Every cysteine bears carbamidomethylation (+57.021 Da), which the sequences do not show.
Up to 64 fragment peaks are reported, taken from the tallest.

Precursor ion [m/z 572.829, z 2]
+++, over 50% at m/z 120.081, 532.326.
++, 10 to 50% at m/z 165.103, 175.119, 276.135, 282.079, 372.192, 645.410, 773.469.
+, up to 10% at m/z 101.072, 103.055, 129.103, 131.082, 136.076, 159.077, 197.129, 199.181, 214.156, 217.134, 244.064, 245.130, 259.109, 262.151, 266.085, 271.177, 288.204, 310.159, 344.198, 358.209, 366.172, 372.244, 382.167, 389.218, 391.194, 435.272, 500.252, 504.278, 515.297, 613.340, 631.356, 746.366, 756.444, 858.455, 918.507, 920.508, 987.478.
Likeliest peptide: (pyro)-QLFQLPFIR
Estimated confidence: 99%
Elemental formula: C57H85N13O12; Monoisotopic mass: 1143.6441 Da; Bond coverage: 6 of 8; Organism: Trypanosoma brucei; Order taken from the database: Q1-F3
Interpreted peaks: 175.119 [y1], 288.204 [y2], 435.272 [y3], 532.326 [y4], 645.410 [y5], 773.469 [y6], 372.192 [b3], 500.252 [b4], 613.340 [b5], 271.177 [y2-NH3], 515.297 [y4-NH3], 756.444 [y6-NH3], 197.129 [a2], 344.198 [a3], 217.134 [int(PF-CO)], 245.130 [int(PF)], 276.135 [int(FQ)], 389.218 [int(LFQ)], 101.072 [immonium Q], 120.081 [immonium F]

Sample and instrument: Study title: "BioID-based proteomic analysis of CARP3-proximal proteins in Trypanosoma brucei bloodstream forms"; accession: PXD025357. The analysed material came from Trypanosoma brucei. Sample conditions: material: cells; time: bloodstream form. Digested with trypsin. The peptides were measured on Q Exactive. Fragments with a clear isotope pattern were recalculated as singly charged ions.